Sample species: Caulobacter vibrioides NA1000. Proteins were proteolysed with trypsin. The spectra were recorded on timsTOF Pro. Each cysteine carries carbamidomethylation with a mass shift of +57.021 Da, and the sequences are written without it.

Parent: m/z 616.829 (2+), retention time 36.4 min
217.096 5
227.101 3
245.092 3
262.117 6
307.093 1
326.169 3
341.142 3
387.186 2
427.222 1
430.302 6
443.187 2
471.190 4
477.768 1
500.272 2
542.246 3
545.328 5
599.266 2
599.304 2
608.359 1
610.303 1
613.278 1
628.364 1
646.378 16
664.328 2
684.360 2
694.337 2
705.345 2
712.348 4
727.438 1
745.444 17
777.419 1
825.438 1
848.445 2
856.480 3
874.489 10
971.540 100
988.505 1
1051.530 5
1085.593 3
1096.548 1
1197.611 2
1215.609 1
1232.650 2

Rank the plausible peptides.
FNPEVTDGLLK
Assignment confidence: 0.99
Other possibilities: n/a

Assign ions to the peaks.
227.10: int. PE
245.09: b2-NH3
262.12: b2
326.17: int. PEV
341.14: int. NPE
387.19: int. TDGL
430.30: y4
471.19: b4-NH3
542.25: int. PEVTD
545.33: y5
599.27: int. PEVTDG
628.36: y6-H2O
646.38: y6
727.44: y7-H2O
745.44: y7
856.48: y8-H2O
874.49: y8
971.54: y9
1085.59: y10
1232.65: p

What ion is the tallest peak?
The peak at m/z 971.540 is assigned to y9, which represents the last 9 residues (PEVTDGLLK), charge 1+.

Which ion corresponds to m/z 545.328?
The peak at m/z 545.328 is the ion y5, which here means the last 5 residues (DGLLK), charge 1+.

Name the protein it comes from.
6,7-dimethyl-8-ribityllumazine synthase 1 (ribH1, Q9A9S4), residues 16 to 26.